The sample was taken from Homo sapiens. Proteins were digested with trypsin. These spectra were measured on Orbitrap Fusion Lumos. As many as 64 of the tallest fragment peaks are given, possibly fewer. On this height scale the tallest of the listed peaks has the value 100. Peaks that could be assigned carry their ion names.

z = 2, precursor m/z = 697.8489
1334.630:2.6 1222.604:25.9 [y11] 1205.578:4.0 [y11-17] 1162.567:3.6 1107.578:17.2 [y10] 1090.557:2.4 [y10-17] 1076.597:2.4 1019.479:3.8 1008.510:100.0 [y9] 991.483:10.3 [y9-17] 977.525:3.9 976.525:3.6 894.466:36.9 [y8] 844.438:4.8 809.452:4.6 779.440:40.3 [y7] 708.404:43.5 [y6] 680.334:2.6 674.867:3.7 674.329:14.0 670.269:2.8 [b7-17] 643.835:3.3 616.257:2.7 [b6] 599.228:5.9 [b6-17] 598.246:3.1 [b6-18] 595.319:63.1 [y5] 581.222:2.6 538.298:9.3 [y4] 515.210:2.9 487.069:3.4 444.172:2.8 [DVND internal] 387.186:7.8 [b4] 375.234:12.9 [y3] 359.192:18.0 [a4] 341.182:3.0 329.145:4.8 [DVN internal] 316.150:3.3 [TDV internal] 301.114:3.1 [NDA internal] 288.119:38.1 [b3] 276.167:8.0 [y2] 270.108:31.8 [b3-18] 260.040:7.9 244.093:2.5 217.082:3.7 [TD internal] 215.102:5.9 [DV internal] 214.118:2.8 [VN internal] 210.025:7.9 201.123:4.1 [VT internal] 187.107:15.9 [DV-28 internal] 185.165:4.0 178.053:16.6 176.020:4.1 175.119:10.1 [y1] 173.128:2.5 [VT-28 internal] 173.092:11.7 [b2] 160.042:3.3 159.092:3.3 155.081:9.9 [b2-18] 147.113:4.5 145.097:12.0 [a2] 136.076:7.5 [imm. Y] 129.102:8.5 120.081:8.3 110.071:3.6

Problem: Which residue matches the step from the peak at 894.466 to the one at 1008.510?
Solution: The gap equals 114.044 and corresponds to asparagine (N), which has a residue mass of 114.043.

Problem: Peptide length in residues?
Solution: 13 residues.

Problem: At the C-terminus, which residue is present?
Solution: Arginine, i.e. R.

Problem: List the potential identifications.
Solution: ATDVNDALGYVTR 99%

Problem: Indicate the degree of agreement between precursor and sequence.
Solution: The calculated m/z comes out at 697.8492, for an error of -0.4 ppm.

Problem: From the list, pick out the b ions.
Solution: b2, b3, b4 and b6.